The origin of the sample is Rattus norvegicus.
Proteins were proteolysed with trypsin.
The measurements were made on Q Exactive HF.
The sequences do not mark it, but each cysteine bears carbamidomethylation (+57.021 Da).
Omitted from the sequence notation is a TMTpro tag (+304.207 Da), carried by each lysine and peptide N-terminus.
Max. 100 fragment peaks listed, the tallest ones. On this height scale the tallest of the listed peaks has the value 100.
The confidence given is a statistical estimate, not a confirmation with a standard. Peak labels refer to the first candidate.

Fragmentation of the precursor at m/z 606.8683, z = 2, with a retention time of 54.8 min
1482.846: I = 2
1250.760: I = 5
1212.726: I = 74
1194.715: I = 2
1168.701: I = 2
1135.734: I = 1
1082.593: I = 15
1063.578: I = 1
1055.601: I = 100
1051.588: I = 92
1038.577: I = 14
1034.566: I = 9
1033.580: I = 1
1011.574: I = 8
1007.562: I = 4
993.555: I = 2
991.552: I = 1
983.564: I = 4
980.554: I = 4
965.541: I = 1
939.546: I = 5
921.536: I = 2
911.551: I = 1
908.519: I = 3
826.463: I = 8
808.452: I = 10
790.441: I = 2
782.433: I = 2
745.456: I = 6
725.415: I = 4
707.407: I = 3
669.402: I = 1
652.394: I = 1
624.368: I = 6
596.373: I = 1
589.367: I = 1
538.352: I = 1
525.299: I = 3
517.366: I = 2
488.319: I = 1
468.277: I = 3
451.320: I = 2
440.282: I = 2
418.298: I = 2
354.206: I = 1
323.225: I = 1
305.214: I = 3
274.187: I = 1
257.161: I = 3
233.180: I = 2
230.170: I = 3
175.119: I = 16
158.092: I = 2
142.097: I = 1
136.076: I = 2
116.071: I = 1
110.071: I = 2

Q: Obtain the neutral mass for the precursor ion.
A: M = (m/z − 1.00728) × 2 = 1211.722 Da.

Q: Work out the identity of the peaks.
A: y1 +R = 175.119; y2 +V = 274.187; y4 +TL = 488.319; y5 +T = 589.367; y7 +GV = 745.456; b1 +Y = 468.277; b2 +G = 525.299; b3 +V = 624.368; b4 +T = 725.415; b5 +T = 826.463; b6 +L = 939.546; y1-NH3 = 158.092; y2-NH3 = 257.161; b4-H2O = 707.407; b5-H2O = 808.452; b6-H2O = 921.536; a1 = 440.282; a3 = 596.373; a6 = 911.551; precursor = 1212.726; imm(Y) = 136.076; tag ion = 305.214

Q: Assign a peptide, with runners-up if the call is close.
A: YGVTTLVR - 0.90 / YGVTTIVR - 0.10

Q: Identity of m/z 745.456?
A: The ion y7 accounts for m/z 745.456: the last 7 residues (GVTTLVR), charge 1+.